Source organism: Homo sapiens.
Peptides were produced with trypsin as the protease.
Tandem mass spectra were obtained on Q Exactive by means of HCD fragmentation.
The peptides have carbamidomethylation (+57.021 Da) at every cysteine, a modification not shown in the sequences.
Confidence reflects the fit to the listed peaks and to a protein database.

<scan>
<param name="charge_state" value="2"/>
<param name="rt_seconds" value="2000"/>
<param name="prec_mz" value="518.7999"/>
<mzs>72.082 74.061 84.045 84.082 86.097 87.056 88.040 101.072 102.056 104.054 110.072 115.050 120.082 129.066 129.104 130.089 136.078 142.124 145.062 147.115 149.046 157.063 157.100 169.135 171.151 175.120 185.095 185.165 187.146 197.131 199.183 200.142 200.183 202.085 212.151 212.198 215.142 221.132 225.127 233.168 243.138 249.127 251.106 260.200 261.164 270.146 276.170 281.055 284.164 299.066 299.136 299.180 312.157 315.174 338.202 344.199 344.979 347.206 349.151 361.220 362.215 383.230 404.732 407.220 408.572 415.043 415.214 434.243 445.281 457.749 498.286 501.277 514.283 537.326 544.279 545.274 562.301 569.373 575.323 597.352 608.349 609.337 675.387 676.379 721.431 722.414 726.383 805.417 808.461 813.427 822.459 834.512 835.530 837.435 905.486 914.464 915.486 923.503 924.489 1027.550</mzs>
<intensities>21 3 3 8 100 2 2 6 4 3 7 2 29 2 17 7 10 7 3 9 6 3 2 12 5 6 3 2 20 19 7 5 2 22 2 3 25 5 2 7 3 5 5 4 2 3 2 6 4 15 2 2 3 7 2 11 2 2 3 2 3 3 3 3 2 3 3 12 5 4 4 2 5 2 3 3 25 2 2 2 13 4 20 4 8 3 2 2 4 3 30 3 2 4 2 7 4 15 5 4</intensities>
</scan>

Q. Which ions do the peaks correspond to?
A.
74.061 → immonium T
84.045 → immonium Q-NH3
86.097 → immonium L/I
101.072 → immonium Q
120.082 → immonium F
175.120 → y1
187.146 → a2
197.131 → b2-H2O
215.142 → b2
221.132 → internal TF-CO
233.168 → internal FL-CO
249.127 → internal TF
261.164 → internal FL
276.170 → y2
338.202 → y6++
344.199 → b3-H2O
347.206 → y3
362.215 → b3
434.243 → y4
545.274 → y5-NH3
562.301 → y5
675.387 → y6
805.417 → y7-NH3
822.459 → y7
905.486 → y8-H2O
923.503 → y8

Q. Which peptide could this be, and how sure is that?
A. {"ITFLQSATR": "99%"}

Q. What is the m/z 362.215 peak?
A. m/z 362.215 = b3; the first 3 residues (ITF), charge 1+.

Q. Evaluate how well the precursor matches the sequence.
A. Taking 518.7929 as the calculated m/z, the error equals +13.4 ppm.